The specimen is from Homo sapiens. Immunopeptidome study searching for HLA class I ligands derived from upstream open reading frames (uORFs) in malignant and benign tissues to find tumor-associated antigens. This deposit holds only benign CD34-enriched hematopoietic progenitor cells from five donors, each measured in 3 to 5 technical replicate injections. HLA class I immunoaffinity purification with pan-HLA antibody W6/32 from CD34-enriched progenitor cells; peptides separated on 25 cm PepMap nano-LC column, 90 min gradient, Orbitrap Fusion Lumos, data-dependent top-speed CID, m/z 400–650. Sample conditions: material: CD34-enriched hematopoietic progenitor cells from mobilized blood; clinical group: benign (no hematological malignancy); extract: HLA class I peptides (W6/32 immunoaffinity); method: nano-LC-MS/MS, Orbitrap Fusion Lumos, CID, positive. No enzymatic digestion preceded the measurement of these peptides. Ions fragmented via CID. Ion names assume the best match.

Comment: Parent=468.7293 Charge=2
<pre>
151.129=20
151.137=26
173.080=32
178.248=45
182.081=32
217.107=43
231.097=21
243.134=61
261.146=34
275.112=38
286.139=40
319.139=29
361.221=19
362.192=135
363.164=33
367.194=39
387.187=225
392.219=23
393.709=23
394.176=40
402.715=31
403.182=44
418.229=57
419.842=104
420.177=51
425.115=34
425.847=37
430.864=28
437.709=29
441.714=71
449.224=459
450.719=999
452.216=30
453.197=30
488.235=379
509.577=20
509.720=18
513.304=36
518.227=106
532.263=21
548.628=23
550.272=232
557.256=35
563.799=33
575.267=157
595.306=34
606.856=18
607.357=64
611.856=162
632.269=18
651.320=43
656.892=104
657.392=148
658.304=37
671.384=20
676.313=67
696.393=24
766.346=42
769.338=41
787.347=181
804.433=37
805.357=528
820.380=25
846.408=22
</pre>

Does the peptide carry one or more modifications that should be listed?
No modification to report.

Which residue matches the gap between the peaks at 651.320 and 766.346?
The residue matching the gap of 115.026 is aspartate (D), residue mass 115.027.

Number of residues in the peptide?
It has 9 residues.

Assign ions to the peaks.
int(TE) at 231.097, y2-H2O at 243.134, y2 at 261.146, b3 at 286.139, y3 at 362.192, b4 at 387.187, y4 at 449.224, b5 at 488.235, y5-H2O at 532.263, y5 at 550.272, b6-H2O at 557.256, b6 at 575.267, y6 at 651.320, b7-H2O at 658.304, b7 at 676.313, y7 at 766.346, b8-H2O at 787.347, b8 at 805.357

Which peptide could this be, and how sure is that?
- GLDTTSTEL (confidence 0.99)

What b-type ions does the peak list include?
b3, b4, b5, b6, b7 and b8.